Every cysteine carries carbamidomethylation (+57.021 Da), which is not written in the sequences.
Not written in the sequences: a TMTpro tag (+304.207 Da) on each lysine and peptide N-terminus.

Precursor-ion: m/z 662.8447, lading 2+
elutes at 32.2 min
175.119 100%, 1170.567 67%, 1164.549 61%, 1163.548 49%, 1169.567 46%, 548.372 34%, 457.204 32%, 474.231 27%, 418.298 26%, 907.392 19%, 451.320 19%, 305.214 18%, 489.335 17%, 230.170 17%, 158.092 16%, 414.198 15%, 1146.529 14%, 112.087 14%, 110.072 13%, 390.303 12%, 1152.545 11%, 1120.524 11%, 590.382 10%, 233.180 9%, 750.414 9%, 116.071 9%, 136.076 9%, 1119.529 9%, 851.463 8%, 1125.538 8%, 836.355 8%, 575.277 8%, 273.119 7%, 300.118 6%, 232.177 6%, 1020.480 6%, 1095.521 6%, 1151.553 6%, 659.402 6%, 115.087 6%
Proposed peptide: LATCTPSDR
Posterior probability: 99%
Modifications: only the fixed ones
Molecular formula: C48[13C]7H94N14[15N]2O19S
Mass error: -2.2 ppm
Explained intensity: 44%
Backbone bonds with an ion: 6 of 8
Source protein: Autophagy-related protein 13 (ATG13, O75143)
Residues: 328-336
Order not fixed by the main ion series: P6-D8
Peak annotations: imm(R-NH3) (112.087), y1-NH3+ (158.092), y1+ (175.119), y2-NH3+ (273.119), internal-PSD (300.118), cleaved tag (305.214), a1+ (390.303), b1+ (418.298), y4-NH3+ (457.204), y4+ (474.231), b2+ (489.335), y5+ (575.277), b3+ (590.382), b4+ (750.414), y7+ (836.355), b5+ (851.463), y8+ (907.392)

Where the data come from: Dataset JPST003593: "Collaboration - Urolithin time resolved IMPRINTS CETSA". The biological material was derived from Homo sapiens. Conditions of this sample: strain: HEK293; material: cells; fraction: 8. The protease here was trypsin. Mass spectrometer Q Exactive, fragmentation HCD.